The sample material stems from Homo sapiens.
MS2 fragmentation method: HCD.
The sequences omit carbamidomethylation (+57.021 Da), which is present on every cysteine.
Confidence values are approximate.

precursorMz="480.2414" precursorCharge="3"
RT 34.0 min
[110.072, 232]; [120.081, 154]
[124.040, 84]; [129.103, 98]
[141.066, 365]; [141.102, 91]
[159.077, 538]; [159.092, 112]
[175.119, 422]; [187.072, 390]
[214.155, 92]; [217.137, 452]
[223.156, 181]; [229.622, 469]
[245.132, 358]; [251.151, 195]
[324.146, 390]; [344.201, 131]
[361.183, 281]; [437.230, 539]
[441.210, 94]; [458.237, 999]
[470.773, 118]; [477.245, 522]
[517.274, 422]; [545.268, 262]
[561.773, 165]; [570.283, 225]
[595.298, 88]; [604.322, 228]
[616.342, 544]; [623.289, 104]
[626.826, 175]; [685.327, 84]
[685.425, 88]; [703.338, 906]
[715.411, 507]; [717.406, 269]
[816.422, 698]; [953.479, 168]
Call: GEIWHISASPADR
Certainty: 0.99
Mods: none; Elemental formula: C63H95N19O20; Theoretical neutral mass: 1437.7001 Da; Mass error: +1.6 ppm; Share of listed intensity explained: 67%; Measured neutral mass: 1437.702 Da; Order not shown by the fragments: G1-E2, S7-A8, A11-D12
Peak labels:
[110.072, 232] <Imm-H>; [120.081, 154] <unknown>
[124.040, 84] <unknown>; [129.103, 98] <unknown>
[141.066, 365] <unknown>; [141.102, 91] <unknown>
[159.077, 538] <a2>; [159.092, 112] <Imm-W>
[175.119, 422] <y1>; [187.072, 390] <b2>
[214.155, 92] <unknown>; [217.137, 452] <unknown>
[223.156, 181] <internal-HI-CO>; [229.622, 469] <y4^2+>
[245.132, 358] <unknown>; [251.151, 195] <internal-HI>
[324.146, 390] <internal-WH>; [344.201, 131] <unknown>
[361.183, 281] <y3>; [437.230, 539] <internal-IWH>
[441.210, 94] <y4-NH3>; [458.237, 999] <y4>
[470.773, 118] <unknown>; [477.245, 522] <y9^2+>
[517.274, 422] <unknown>; [545.268, 262] <y5>
[561.773, 165] <y10-NH3^2+>; [570.283, 225] <y10^2+>
[595.298, 88] <a5>; [604.322, 228] <unknown>
[616.342, 544] <unknown>; [623.289, 104] <b5>
[626.826, 175] <y11^2+>; [685.327, 84] <y7-H2O>
[685.425, 88] <unknown>; [703.338, 906] <y7>
[715.411, 507] <unknown>; [717.406, 269] <unknown>
[816.422, 698] <y8>; [953.479, 168] <y9>